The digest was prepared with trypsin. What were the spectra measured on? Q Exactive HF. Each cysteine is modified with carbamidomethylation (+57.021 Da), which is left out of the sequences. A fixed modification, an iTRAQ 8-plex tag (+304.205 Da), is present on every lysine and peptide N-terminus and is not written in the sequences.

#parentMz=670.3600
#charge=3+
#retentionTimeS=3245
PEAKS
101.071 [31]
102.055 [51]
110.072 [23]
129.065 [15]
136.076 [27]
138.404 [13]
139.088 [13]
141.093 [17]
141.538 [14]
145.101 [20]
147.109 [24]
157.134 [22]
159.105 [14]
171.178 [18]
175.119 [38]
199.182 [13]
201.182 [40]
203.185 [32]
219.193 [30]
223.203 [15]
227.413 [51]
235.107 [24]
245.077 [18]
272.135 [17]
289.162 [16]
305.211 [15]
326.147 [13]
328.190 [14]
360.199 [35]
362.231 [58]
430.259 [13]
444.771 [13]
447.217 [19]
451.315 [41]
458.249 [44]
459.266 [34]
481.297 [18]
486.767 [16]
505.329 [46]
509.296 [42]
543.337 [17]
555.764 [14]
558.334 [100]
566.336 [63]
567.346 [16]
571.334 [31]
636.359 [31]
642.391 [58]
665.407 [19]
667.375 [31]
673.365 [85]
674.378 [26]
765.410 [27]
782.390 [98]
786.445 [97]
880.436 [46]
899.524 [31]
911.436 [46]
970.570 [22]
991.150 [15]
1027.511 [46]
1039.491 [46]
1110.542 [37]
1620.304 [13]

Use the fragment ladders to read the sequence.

Precursor record: m/z 670.3600 | charge 3+ | neutral mass 2008.058 Da.

In the y series, reading runs from the C-terminus and begins at water plus a proton (19.018):
y1 175.119: +156.101 = R
y2 289.162: +114.043 = N
y3 360.199: +71.037 = A
y4 459.266: +99.067 = V
y5 558.334: +99.068 = V
y6 673.365: +115.031 = D
y7 786.445: +113.080 = L/I
y8 899.524: +113.079 = L/I
y9 970.570: +71.046 = A
Mass difference, last y ion to MH+: 1038.50 = a gap, not read here

b ions, from the N-terminus, starting at a proton (1.007):
b1 362.231: +361.224 = G with the terminal +304.21
b2 509.296: +147.065 = F
b4 667.375: +158.079 = a gap that could be A + S, or G + T
b5 782.390: +115.015 = D
b6 911.436: +129.046 = E
b7 1039.491: +128.055 = Q
b8 1110.542: +71.051 = A

That gives GF[gap 158.079]DEQALLDVVANR; these steps do not settle the rest. L is written for L/I.

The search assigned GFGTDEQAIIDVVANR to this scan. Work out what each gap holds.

GT weighs 158.069, for the gap of 158.079.
The peptide's calculated mass is 2008.053 Da.

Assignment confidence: almost certain
Peak assignments:
101.07,imm(Q)
102.06,imm(E)
175.12,y1
245.08,DE internal
272.14,y2-NH3
289.16,y2
305.21,tag ion
360.20,y3
362.23,b1
459.27,y4
509.30,b2
558.33,y5
667.38,b4
673.37,y6
782.39,b5
786.45,y7
899.52,y8
911.44,b6
970.57,y9
1039.49,b7
1110.54,b8